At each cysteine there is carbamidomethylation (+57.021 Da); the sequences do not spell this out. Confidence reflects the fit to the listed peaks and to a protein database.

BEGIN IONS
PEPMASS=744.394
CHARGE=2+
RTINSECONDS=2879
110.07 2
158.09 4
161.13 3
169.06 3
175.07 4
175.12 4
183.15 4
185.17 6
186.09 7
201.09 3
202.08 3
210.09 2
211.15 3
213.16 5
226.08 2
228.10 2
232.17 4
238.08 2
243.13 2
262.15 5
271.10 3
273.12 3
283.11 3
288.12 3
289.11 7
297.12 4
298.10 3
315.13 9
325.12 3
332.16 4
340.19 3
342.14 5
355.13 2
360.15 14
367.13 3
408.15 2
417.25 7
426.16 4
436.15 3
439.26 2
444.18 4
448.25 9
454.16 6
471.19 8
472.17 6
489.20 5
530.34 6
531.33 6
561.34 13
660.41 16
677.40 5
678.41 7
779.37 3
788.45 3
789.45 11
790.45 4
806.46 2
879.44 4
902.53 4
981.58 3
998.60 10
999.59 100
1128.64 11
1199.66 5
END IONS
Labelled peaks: 175.12 = y_1 | 262.15 = y_2 | 448.25 = y_4 | 561.34 = y_5 | 660.41 = y_6 | 789.45 = y_7 | 902.53 = y_8 | 999.59 = y_9 | 1128.64 = y_10 | 175.07 = b_2 | 289.11 = b_3 | 360.15 = b_4 | 489.20 = b_5 | 158.09 = y_1-NH3 | 981.58 = y_9-H2O | 271.10 = b_3-H2O | 342.14 = b_4-H2O | 471.19 = b_5-H2O | 472.17 = b_5-NH3 | 332.16 = a_4 | 183.15 = internal PL-CO | 185.17 = internal VL-CO | 186.09 = internal NA | 201.09 = internal AE | 202.08 = internal SN | 211.15 = internal PL | 213.16 = internal VL | 243.13 = internal LQ(deam) | 273.12 = internal SNA | 297.12 = internal NAE-H2O | 315.13 = internal NAE | 340.19 = internal EPL | 439.26 = internal PLQ(deam)V
Best hit: SSNAEPLQ(deam)VLSVSR
Confidence: firm, 99%
Modified residues: deamidation on Q8 | Theoretical neutral mass: 1486.7627 Da | Explained intensity: 71% | Protein match: Chymotrypsin-like protease CTRL-1 (CTRL, P40313) | Organism: Homo sapiens | Residues the ladder does not order: S11-V12

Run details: The biological source of the sample is Homo sapiens. Proteolysis was carried out with trypsin. These are HCD spectra.